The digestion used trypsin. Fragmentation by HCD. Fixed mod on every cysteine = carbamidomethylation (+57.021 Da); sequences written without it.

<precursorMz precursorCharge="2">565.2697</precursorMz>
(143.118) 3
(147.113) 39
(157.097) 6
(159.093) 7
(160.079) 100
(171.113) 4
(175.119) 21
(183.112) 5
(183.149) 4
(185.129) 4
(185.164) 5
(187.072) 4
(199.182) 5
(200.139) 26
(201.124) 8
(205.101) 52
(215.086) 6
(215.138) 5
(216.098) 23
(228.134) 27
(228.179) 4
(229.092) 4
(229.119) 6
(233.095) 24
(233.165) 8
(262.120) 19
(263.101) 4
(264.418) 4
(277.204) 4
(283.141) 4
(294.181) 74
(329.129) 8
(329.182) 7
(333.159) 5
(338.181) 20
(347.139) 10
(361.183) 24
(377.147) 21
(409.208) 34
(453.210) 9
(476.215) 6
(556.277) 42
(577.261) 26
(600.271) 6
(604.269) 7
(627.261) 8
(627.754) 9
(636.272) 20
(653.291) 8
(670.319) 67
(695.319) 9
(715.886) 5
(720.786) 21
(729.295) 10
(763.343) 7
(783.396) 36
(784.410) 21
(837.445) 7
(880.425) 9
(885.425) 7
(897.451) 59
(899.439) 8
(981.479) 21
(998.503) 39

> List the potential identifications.
* MTNINFDFK, probability 99%

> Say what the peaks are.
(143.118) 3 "?"
(147.113) 39 "y1"
(157.097) 6 "?"
(159.093) 7 "?"
(160.079) 100 "?"
(171.113) 4 "?"
(175.119) 21 "?"
(183.112) 5 "?"
(183.149) 4 "?"
(185.129) 4 "?"
(185.164) 5 "?"
(187.072) 4 "?"
(199.182) 5 "?"
(200.139) 26 "int NI-CO"
(201.124) 8 "?"
(205.101) 52 "a2"
(215.086) 6 "b2-H2O"
(215.138) 5 "?"
(216.098) 23 "int TN"
(228.134) 27 "int NI"
(228.179) 4 "?"
(229.092) 4 "?"
(229.119) 6 "?"
(233.095) 24 "b2"
(233.165) 8 "?"
(262.120) 19 "int NF"
(263.101) 4 "int FD"
(264.418) 4 "?"
(277.204) 4 "?"
(283.141) 4 "?"
(294.181) 74 "y2"
(329.129) 8 "b3-H2O"
(329.182) 7 "int TNI"
(333.159) 5 "?"
(338.181) 20 "?"
(347.139) 10 "b3"
(361.183) 24 "?"
(377.147) 21 "int NFD"
(409.208) 34 "y3"
(453.210) 9 "?"
(476.215) 6 "?"
(556.277) 42 "y4"
(577.261) 26 "?"
(600.271) 6 "?"
(604.269) 7 "?"
(627.261) 8 "?"
(627.754) 9 "?"
(636.272) 20 "?"
(653.291) 8 "y5-NH3"
(670.319) 67 "y5"
(695.319) 9 "?"
(715.886) 5 "?"
(720.786) 21 "?"
(729.295) 10 "?"
(763.343) 7 "?"
(783.396) 36 "y6"
(784.410) 21 "?"
(837.445) 7 "?"
(880.425) 9 "y7-NH3"
(885.425) 7 "?"
(897.451) 59 "y7"
(899.439) 8 "?"
(981.479) 21 "?"
(998.503) 39 "y8"

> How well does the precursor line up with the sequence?
The theoretical m/z is 565.2710, which gives an error of -2.2 ppm.